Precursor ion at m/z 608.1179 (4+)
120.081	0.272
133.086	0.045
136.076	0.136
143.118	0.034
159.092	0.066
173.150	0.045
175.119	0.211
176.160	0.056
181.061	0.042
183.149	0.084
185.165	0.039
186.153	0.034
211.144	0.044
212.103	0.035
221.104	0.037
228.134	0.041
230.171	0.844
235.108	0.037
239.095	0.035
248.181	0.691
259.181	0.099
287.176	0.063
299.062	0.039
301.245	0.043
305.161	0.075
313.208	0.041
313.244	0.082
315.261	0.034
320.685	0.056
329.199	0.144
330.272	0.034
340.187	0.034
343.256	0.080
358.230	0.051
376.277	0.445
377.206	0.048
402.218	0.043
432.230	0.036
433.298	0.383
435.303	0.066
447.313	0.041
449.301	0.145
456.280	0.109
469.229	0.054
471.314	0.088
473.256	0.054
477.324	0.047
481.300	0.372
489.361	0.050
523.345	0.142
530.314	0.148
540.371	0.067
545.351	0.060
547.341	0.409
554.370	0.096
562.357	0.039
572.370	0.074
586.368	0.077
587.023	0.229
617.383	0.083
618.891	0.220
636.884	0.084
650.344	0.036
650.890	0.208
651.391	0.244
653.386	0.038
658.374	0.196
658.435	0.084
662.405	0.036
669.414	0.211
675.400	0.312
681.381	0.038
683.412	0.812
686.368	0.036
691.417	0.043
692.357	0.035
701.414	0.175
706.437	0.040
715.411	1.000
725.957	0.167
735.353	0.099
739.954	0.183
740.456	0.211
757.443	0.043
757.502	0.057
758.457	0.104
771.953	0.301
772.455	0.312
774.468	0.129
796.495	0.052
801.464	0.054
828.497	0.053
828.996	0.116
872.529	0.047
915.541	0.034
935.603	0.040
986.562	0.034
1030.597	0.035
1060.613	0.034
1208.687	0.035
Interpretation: [TMT6plex]-M[Oxidation]LNK[TMT6plex]PIEEIIVQNGK[TMT6plex]
Confidence: 0.99
Other possibilities: none
Chemical formula: C100[13C]12H192N23[15N]3O30S | Calculated monoisotopic mass: 2428.4332 Da | Share of listed intensity explained: 43% | Backbone bonds with an ion: 11 of 14 | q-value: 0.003 | Protein: Rab GDP dissociation inhibitor beta (Gdi2, Q61598) | Protein positions: 250-264 | Species: Mus musculus | Termini: one end was not made by the enzyme | Order not shown by the fragments: L2-K4, P5-I6
What each peak is:
| m/z | ion |
|---|---|
| 230.171 | whole tag |
| 340.187 | int. PIE |
| 376.277 | y1 |
| 377.206 | b1 |
| 433.298 | y2 |
| 469.229 | int. PIEE |
| 481.300 | b4^2 |
| 530.314 | y3-NH3 |
| 547.341 | y3 |
| 586.368 | b6^2 |
| 650.890 | b7^2 |
| 651.391 | b7^2 13C |
| 658.374 | y4-NH3 |
| 675.400 | y4 |
| 715.411 | b8^2 |
| 757.443 | y5-NH3 |
| 771.953 | b9^2 |
| 772.455 | b9^2 13C |
| 774.468 | y5 |
| 828.497 | b10^2 |

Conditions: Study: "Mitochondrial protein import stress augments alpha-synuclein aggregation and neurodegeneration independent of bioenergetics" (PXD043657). The sample material stems from Mus musculus. The sample: material: spinal cord, Triton X-100 insoluble fraction; extract: 0.5% Triton X-100 insoluble fraction. The enzyme used for digestion was trypsin. The mass spectrometer used for acquisition was Orbitrap Fusion Lumos.